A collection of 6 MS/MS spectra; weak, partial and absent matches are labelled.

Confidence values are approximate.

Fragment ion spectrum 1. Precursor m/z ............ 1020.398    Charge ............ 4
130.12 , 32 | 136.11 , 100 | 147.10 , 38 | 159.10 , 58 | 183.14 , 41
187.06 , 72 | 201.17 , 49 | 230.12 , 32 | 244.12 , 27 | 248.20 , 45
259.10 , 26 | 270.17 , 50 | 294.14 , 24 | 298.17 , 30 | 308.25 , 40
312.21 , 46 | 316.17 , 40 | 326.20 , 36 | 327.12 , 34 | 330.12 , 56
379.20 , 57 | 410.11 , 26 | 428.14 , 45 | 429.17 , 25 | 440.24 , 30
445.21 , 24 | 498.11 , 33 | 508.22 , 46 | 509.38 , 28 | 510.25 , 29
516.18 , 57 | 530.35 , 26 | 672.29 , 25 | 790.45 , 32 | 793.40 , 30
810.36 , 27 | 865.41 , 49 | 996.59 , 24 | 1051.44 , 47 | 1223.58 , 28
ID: not identified

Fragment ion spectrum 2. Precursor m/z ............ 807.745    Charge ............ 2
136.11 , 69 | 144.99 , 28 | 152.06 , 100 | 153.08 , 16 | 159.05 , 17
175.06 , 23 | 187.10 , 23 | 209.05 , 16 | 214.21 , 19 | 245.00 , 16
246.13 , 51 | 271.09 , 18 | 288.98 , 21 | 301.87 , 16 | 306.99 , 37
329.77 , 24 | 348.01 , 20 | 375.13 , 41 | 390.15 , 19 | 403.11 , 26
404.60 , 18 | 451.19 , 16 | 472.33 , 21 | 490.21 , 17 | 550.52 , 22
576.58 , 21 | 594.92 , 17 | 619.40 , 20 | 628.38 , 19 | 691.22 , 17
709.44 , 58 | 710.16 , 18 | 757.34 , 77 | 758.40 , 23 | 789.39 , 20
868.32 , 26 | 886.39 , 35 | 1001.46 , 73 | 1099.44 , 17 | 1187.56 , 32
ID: SGSGEDES[+79.9663]S[+79.9663]EDEAR
Match confidence: leaning
Other contenders: SGS[+79.9663]GEDESS[+79.9663]EDEAR, doubtful; SGS[+79.9663]GEDES[+79.9663]SEDEAR, doubtful
Too few site-determining ions to place the modification firmly.
Source protein: RNA polymerase II-associated factor 1 homolog (Paf1, Q8K2T8)
Peak identities, taking the likeliest candidate:
- 175.06: y1 +R
- 246.13: y2 +A
- 375.13: y3 +E
- 490.21: y4 +D
- 619.40: y5 +E
- 144.99: b2 +SG
- 288.98: b4 +SG
- 1099.44: y9-H3PO4
- 271.09: b4-H2O
- 390.15: a5

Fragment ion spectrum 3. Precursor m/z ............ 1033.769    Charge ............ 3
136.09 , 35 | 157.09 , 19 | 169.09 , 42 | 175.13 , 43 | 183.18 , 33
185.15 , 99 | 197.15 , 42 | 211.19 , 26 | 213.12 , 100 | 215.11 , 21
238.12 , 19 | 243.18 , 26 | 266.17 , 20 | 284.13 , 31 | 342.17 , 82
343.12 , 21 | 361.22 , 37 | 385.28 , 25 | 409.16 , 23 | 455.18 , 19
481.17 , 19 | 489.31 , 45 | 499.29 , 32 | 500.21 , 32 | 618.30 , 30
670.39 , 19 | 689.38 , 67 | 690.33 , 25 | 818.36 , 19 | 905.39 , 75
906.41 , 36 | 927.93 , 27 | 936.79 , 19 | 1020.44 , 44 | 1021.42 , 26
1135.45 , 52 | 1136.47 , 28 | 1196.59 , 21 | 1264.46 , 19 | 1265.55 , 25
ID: none found

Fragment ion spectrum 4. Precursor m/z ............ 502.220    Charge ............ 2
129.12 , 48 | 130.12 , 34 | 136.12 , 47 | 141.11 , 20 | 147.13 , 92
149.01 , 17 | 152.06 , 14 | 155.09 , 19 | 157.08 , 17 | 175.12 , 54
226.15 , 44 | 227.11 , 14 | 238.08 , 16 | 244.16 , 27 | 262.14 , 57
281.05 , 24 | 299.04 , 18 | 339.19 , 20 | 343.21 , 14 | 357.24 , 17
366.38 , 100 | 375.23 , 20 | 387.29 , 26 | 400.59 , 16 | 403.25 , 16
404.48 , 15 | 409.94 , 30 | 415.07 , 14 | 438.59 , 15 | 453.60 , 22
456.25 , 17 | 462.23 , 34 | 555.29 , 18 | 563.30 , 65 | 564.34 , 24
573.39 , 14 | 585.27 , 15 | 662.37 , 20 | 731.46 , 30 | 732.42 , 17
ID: SSS[+79.9663]VTSIDK
Match confidence: fairly confident
Source protein: Syntaxin-binding protein 5 (Stxbp5, Q8K400)
Peak identities:
- 147.13: y1 +K
- 262.14: y2 +D
- 375.23: y3 +I
- 462.23: y4 +S
- 563.30: y5 +T
- 662.37: y6 +V
- 175.12: b2 +SS
- 129.12: y1-H2O
- 357.24: y3-H2O
- 731.46: y7-H3PO4
- 366.38: y7-H3PO4 2+
- 157.08: b2-H2O
- 343.21: b4-H3PO4
- 244.16: b3-H3PO4 or y2-H2O
- 564.34: y5 M+1
- 732.42: y7-H3PO4 M+1

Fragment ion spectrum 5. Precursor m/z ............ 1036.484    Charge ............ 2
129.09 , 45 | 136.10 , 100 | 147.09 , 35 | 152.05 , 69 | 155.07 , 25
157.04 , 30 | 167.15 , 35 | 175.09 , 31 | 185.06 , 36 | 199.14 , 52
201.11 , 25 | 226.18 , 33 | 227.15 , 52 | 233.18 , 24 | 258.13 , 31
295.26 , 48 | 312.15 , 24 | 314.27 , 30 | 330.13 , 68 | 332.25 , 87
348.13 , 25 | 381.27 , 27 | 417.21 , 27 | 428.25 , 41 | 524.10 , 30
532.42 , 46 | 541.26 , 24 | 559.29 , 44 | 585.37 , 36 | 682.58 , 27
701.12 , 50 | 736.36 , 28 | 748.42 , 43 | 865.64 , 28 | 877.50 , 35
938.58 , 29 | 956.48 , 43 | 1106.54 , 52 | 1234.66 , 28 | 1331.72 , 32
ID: LLSPYS[+79.9663]PQTQETDSIGQK
Match confidence: leaning
Other contenders: LLS[+79.9663]PYSPQTQETDSIGQK, doubtful
Too few site-determining ions to place the modification firmly.
Source protein: Disco-interacting protein 2 homolog B (Dip2b, Q3UH60)
Peak identities, taking the likeliest candidate:
- 147.09: y1 +K
- 332.25: y3 +GQ
- 532.42: y5 +SI
- 748.42: y7 +TD
- 877.50: y8 +E
- 1106.54: y10 +TQ
- 1234.66: y11 +Q
- 1331.72: y12 +P
- 227.15: b2 +LL
- 314.27: b3 +S
- 129.09: y1-H2O
- 701.12: y13-H3PO4 2+
- 199.14: a2
- 938.58: a8
- 136.10: imm Y

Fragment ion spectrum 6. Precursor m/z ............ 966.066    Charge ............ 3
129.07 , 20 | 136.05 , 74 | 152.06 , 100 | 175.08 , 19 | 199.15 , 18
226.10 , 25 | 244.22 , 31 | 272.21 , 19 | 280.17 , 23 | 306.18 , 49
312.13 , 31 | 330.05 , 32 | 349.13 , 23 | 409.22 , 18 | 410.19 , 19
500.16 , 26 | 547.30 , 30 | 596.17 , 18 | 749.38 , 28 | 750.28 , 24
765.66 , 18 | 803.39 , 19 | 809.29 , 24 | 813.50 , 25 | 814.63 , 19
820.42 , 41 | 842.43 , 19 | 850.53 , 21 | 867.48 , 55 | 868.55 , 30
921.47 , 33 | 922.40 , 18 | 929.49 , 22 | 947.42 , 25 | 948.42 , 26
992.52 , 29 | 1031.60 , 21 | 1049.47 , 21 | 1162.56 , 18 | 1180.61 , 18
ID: unidentified

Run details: The specimen is from Mus musculus. MS instrument: Orbitrap Fusion Lumos. The fragment scans are low resolution (about ±0.5 m/z).